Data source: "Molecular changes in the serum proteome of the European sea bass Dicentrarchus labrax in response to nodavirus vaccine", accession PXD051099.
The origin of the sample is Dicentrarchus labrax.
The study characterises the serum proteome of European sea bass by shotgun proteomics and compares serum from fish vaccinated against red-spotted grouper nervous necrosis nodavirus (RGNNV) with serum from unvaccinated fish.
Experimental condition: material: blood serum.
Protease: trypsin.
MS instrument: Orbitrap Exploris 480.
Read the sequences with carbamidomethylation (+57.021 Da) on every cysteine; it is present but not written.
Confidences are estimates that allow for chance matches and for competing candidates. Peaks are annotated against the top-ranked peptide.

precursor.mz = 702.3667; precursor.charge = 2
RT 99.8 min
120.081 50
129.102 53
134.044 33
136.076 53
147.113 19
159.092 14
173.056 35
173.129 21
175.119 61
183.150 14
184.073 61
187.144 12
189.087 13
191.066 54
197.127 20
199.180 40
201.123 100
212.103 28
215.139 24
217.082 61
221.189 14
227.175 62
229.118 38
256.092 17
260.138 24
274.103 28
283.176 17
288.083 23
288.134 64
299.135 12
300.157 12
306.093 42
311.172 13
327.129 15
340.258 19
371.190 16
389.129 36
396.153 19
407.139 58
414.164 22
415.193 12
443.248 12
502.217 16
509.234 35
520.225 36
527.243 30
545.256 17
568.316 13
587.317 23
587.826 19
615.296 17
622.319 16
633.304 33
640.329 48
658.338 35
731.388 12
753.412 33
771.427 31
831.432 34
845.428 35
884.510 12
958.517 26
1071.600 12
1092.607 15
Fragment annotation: 134.044 (y(1) +D) | 191.066 (y(2) +G) | 306.093 (y(3) +D) | 407.139 (y(4) +T) | 520.225 (y(5) +L) | 633.304 (y(6) +L) | 274.103 (b(3) +EGS) | 545.256 (b(6) +ASI) | 658.338 (b(7) +L) | 771.427 (b(8) +I) | 884.510 (b(9) +L) | 173.056 (y(2)-H2O) | 288.083 (y(3)-H2O) | 389.129 (y(4)-H2O) | 502.217 (y(5)-H2O) | 615.296 (y(6)-H2O) | 256.092 (b(3)-H2O) | 327.129 (b(4)-H2O) | 414.164 (b(5)-H2O) | 527.243 (b(6)-H2O) | 640.329 (b(7)-H2O) | 753.412 (b(8)-H2O) | 340.258 (int(ILI)) | 443.248 (int(LLTD))
Proposed peptide: EGSASILILLTDGD [very strong, 99%]
Mods: none
Chemical formula: C60H102N14O24
Theoretical neutral mass: 1402.7191 Da
Measured neutral mass: 1402.719 Da
Specificity: one end was not made by the enzyme
Stretches of unproven order: E1-S3, A4-I6